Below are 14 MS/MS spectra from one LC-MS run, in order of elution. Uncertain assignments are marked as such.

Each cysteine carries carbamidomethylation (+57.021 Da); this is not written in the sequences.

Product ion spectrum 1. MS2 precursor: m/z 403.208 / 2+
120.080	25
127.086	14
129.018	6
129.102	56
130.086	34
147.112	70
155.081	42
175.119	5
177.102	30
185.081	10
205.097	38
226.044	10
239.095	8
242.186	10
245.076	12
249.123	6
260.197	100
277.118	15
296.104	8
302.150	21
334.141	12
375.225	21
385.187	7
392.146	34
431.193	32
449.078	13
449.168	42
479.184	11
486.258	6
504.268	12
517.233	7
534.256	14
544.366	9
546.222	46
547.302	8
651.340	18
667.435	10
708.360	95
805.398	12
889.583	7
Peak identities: none
Proposed peptide: none found

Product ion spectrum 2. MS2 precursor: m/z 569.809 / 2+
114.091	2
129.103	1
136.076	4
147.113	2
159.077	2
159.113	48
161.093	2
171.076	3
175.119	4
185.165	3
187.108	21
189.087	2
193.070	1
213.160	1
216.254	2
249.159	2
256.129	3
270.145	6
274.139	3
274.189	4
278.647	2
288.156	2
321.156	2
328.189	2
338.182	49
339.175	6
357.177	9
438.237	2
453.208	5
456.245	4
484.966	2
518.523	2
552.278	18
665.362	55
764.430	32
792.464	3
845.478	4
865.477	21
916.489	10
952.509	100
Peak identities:
- 147.113: y1
- 665.362: y6
- 764.430: y7
- 952.509: y9
- 187.108: b2
- 288.156: b3
- 129.103: y1-H2O
- 270.145: b3-H2O
- 357.177: b4-H2O
- 456.245: b5-H2O
- 159.113: a2
- 161.093: int(TS-CO)
- 171.076: int(TS-H2O)
- 189.087: int(TS)
- 256.129: int(SVS-H2O)
- 274.139: int(SVS)
Proposed peptide: SVTSVSFNAVK 0.35; else SVTSSVFNAVK 0.20

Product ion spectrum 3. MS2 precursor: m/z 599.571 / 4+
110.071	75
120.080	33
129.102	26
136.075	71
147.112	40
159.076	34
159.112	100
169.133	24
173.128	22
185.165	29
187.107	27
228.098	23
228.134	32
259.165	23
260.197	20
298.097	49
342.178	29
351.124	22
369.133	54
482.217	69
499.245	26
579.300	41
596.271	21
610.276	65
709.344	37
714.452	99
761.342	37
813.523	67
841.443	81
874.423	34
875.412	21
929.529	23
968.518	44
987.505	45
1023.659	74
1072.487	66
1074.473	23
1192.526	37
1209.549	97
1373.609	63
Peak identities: none
Proposed peptide: unknown

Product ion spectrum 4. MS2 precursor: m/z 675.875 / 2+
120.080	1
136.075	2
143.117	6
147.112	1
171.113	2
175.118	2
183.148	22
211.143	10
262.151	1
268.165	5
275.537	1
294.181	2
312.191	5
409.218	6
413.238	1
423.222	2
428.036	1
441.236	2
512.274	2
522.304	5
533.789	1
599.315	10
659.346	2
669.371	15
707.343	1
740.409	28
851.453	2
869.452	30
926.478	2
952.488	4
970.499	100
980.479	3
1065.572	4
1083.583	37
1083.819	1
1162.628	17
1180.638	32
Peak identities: none
Proposed peptide: unassigned

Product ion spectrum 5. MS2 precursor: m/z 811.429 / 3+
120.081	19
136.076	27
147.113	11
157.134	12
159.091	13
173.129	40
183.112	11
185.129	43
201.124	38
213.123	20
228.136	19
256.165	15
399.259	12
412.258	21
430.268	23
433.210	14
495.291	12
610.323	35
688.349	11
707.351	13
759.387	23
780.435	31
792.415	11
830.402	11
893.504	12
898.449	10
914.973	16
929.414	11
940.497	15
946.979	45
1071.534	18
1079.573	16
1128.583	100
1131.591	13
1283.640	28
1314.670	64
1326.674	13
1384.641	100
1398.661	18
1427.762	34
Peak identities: none
Proposed peptide: unidentified

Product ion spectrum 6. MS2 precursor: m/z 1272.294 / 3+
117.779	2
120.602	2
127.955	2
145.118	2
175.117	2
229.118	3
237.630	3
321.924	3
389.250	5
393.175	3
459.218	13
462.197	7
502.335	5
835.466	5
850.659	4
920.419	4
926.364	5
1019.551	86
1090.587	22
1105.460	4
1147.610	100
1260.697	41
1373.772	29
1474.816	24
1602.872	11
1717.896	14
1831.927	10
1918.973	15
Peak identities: none
Proposed peptide: unidentified

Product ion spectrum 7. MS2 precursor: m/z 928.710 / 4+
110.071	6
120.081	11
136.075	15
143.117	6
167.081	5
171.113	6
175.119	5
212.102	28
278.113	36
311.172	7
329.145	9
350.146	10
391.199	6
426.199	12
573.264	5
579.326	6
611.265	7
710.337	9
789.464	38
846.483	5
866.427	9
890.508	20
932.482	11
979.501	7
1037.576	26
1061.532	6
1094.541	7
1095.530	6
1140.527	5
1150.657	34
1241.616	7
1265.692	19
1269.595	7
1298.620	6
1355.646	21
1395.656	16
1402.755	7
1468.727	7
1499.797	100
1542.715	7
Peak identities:
- 175.119: y1
- 579.326: y5
- 789.464: y7
- 890.508: y8
- 1037.576: y9
- 1150.657: y10
- 1265.692: y11
- 1402.755: y12
- 1499.797: y13
- 171.113: b2
- 143.117: a2
- 212.102: int(PN)
- 311.172: int(PNV)
- 329.145: int(NVD)
- 350.146: int(PHD)
- 426.199: int(PNVD)
- 573.264: int(PNVDF)
- 110.071: H immonium
- 120.081: F immonium
- 136.075: Y immonium
Proposed peptide: GLIPNVDFYSASVYHCM[Oxidation]EIPHDLFTPIFAVSR 0.90

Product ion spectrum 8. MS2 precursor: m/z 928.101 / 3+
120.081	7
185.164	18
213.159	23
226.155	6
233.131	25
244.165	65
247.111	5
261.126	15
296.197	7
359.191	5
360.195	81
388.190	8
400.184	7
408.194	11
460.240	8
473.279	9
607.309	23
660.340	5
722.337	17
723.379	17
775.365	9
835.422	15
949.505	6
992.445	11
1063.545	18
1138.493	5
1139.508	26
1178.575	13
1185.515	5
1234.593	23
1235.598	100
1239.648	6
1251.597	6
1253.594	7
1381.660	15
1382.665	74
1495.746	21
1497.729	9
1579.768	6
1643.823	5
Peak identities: none
Proposed peptide: no peptide assigned
Part of the spectrum fits: LVM[Oxidation]LFGDNLLDFTDPK (2+), giving b2 213.159, y2 244.165, y3 359.191, b3 360.195, y4 460.240, b4 473.279, y5 607.309, y6 722.337, y7 835.422, y11 1234.593, y12 1381.660, b13 1495.746

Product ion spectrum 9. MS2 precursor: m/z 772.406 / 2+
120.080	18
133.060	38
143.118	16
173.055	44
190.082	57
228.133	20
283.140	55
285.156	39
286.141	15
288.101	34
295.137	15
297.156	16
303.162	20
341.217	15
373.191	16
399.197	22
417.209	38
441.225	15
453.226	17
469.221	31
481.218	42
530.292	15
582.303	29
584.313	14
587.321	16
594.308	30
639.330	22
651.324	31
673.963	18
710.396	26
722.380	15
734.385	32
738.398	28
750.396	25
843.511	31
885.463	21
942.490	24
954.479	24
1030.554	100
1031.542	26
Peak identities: none
Proposed peptide: not identified

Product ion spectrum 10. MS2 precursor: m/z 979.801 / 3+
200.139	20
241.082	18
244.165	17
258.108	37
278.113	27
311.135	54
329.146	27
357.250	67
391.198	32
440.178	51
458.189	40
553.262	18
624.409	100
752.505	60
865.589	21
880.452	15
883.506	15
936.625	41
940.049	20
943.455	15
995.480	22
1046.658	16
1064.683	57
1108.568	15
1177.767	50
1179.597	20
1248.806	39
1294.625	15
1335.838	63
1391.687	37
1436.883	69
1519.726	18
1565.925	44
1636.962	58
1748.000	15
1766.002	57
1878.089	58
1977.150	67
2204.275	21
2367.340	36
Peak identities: none
Proposed peptide: no confident match
Part of the spectrum fits: EAQEIYNIVLEAETSAIQAIKPGIPLK (3+), giving b3 329.146, y3 357.250, b4 458.189, y6 624.409, y7 752.505, y8 865.589, y9 936.625, y10 1064.683, y11 1177.767, y12 1248.806, y13 1335.838, y14 1436.883, y15 1565.925, y16 1636.962, y17 1766.002

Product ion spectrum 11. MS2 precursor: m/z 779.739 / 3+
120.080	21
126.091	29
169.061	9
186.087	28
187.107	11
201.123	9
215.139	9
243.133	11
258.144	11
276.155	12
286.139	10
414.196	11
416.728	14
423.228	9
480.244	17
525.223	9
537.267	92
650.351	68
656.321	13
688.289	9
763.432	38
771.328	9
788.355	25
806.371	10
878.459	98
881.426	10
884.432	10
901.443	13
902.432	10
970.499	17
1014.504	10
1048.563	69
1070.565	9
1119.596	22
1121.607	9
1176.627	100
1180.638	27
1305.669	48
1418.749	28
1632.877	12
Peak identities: none
Proposed peptide: unassigned

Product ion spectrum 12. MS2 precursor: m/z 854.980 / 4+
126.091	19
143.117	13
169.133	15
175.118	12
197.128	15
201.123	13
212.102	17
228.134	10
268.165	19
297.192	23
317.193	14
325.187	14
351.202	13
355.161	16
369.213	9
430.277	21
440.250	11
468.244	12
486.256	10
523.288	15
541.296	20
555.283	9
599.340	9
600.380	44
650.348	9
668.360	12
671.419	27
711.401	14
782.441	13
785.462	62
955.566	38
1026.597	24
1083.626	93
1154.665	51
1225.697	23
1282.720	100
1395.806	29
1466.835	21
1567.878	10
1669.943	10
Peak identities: none
Proposed peptide: none found

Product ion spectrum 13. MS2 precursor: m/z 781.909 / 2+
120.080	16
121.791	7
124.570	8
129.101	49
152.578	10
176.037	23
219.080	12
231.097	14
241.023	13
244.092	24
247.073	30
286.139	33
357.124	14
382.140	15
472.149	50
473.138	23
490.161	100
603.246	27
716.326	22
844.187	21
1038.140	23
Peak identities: none
Proposed peptide: no reliable match

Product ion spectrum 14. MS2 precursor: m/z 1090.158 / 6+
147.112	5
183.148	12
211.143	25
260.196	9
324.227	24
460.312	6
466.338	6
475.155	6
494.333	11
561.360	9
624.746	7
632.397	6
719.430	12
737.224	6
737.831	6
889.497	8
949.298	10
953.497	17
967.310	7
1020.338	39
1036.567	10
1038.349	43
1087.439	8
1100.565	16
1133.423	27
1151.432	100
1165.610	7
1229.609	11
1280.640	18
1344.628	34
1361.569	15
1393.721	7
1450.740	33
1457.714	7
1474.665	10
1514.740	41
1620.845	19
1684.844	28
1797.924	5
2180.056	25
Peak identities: none
Proposed peptide: none found

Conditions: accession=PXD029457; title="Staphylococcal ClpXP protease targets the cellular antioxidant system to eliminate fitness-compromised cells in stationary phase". Source organism: Staphylococcus aureus. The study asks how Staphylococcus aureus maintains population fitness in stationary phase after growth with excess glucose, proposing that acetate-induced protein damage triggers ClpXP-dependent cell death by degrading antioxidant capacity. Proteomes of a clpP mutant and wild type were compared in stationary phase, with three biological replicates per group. 100 µg protein reduced (DTT), alkylated (iodoacetamide), trypsin digested, C18 cleaned; 500 ng on 50 cm PepMap C18 nanoLC, 155 min gradient; Orbitrap Fusion Lumos DDA, HCD, MS1 120k, MS2 30k. The digesting enzyme was trypsin. What were the spectra measured on? Orbitrap Fusion Lumos.